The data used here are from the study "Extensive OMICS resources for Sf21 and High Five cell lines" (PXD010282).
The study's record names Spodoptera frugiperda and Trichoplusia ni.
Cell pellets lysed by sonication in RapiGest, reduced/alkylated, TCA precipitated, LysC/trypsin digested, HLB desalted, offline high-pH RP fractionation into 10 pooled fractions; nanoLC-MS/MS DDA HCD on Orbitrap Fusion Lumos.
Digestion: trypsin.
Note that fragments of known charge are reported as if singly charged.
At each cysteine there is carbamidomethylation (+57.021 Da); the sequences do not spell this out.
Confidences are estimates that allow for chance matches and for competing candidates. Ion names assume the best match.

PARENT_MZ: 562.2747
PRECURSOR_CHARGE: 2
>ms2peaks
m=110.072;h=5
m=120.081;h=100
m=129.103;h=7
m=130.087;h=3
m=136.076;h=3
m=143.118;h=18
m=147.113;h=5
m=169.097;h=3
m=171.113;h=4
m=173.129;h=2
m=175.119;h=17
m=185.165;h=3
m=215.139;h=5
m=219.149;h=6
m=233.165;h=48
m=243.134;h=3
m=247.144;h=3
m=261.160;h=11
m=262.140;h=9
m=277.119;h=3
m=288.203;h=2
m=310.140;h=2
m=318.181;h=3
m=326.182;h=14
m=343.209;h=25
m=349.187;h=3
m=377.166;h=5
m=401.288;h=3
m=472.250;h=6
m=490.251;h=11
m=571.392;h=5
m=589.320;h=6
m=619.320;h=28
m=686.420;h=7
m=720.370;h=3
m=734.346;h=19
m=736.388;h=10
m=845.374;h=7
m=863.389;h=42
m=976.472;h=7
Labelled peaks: imm. F at 120.08; PA internal at 169.10; y(1) at 175.12; LE-28 internal at 215.14; a(2) at 233.17; LE internal at 243.13; b(2) at 261.16; FE internal at 277.12; y(3)-17 at 326.18; y(3) at 343.21; y(4) at 472.25; y(5) at 619.32; y(6) at 734.35; y(7)-18 at 845.37; y(7) at 863.39; y(8) at 976.47
Best match: FLEDFEPAR - 99%
Mods: none
Monoisotopic mass: 1122.5346 Da
Cleavages seen: 7 of 8
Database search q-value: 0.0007
Neutral mass: 1122.535 Da